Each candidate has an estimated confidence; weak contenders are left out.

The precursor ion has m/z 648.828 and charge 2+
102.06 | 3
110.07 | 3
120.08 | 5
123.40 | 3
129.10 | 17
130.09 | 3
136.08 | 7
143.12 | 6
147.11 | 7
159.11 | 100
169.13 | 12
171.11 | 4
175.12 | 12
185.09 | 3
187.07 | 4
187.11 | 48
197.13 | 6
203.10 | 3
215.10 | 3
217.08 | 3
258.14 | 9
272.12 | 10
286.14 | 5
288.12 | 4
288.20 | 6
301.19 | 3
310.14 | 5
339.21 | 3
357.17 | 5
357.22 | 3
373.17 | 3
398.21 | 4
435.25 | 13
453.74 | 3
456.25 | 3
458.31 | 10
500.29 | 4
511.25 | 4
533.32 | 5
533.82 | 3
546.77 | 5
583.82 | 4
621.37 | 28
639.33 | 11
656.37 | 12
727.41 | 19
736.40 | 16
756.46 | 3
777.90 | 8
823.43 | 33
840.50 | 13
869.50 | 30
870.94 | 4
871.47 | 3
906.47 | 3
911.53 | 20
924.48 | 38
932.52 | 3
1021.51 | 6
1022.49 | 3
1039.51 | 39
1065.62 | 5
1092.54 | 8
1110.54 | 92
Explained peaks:
  175.12 y1+ +R
  288.20 y2+ +L
  458.31 y4+ +GI
  621.37 y5+ +Y
  736.40 y6+ +D
  823.43 y7+ +S
  924.48 y8+ +T
  1039.51 y9+ +D
  1110.54 y10+ +A
  187.11 b2+ +SV
  258.14 b3+ +A
  373.17 b4+ +D
  906.47 y8-H2O+
  453.74 y8-H2O++
  1021.51 y9-H2O+
  1022.49 y9-NH3+
  511.25 y9-H2O++
  1092.54 y10-H2O+
  546.77 y10-H2O++
  159.11 a2+
  143.12 internal-VA-CO
  171.11 internal-VA
  187.07 internal-AD
  217.08 internal-DT
  286.14 internal-VAD
  288.12 internal-ADT
  136.08 Y immonium
Call: SVADTSDYGILR, very high
Molecular formula: C55H89N15O21 | Bonds covered: 9 of 11 | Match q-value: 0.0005 | Source protein: Acetohydroxyacid synthase small subunit Related (MMP0716, Q6LZB3) | Organism: Methanococcus maripaludis | Peptide ends: one end was not made by the enzyme

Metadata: Organisms in this study: Nitratidesulfovibrio vulgaris str. Hildenborough and Methanococcus maripaludis S2. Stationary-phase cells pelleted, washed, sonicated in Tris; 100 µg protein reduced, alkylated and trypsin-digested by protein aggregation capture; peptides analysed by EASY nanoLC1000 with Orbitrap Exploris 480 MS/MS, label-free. Conditions of this sample: treatment: monoculture; material: whole cells; medium: CCMA medium, anaerobic, 37 °C; time: stationary phase. Enzyme: trypsin. Spectra from Orbitrap Exploris 480, fragmentation method HCD.